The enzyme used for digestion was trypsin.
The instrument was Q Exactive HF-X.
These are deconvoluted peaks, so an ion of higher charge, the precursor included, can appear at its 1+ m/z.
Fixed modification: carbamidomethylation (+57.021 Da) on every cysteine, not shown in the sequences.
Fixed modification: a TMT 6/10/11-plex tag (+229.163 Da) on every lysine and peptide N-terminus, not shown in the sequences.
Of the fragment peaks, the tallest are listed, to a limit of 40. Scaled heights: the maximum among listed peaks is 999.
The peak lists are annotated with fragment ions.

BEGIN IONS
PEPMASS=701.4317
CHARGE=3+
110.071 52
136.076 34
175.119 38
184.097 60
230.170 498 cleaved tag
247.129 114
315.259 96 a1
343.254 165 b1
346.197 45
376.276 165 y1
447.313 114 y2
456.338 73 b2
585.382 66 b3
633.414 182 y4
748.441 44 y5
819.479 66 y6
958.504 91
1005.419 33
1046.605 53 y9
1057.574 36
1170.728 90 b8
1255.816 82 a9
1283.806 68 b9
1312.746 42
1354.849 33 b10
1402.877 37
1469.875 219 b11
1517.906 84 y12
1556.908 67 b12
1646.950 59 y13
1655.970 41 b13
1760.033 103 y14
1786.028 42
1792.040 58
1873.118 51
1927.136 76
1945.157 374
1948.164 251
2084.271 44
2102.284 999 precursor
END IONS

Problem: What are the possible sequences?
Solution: {"LLEGGKGGIADSVAK": "99%"}

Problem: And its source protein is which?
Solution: Rab3 GTPase-activating protein non-catalytic subunit (RAB3GAP2, Q9H2M9), residues 930 to 944.

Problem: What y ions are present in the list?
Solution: y1, y2, y4, y5, y6, y9, y12, y13 and y14.

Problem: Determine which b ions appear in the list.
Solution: b1, b2, b3, b8, b9, b10, b11, b12 and b13.

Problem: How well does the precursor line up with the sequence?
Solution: The expected m/z is 701.4311, making the error +0.8 ppm.